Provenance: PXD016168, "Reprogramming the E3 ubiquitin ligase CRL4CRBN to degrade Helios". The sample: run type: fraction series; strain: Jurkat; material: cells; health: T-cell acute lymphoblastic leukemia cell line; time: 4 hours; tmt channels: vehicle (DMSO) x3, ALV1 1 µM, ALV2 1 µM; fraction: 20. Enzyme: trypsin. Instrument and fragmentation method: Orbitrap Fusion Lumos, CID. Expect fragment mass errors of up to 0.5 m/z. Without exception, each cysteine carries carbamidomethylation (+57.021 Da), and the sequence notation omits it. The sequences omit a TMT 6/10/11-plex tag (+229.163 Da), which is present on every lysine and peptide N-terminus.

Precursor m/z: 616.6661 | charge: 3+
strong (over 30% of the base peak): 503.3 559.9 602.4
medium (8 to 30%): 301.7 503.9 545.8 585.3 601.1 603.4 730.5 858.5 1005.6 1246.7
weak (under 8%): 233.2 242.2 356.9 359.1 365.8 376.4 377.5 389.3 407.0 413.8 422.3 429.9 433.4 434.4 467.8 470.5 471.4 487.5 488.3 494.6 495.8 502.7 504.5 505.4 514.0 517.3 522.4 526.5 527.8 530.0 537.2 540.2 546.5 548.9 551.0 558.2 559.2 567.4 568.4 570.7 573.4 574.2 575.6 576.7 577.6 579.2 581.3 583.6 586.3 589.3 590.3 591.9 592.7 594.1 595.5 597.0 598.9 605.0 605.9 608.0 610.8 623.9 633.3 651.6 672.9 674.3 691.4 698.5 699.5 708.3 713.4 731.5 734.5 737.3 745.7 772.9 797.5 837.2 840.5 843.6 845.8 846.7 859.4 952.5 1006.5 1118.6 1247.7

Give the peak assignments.
- y1+ +K, 376.4
- y2+ +E, 505.4
- y3+ +P, 602.4
- y3++, 301.7
- y6++ +M(+15.99)IQ, 495.8
- b5+, 858.5
- b5++, 429.9
- b6+ +M(+15.99), 1005.6
- b6++, 503.3
- b8+ +IQ, 1246.7
- b8++, 623.9
- a3+, 589.3
- y7++ or b7++, 559.9
- y4+ or b4+, 730.5
- y1+ iso1, 377.5
- y3+ iso1, 603.4
- b5+ iso1, 859.4
- b6+ iso1, 1006.5
- b8+ iso1, 1247.7

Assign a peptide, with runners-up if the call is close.
EEELQM(+15.99)IQPEK (confidence 99%)

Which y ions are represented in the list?
y1, y2, y3 and y6.

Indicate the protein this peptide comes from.
Signal-regulatory protein gamma (SIRPG, Q9P1W8), residues 29 to 39.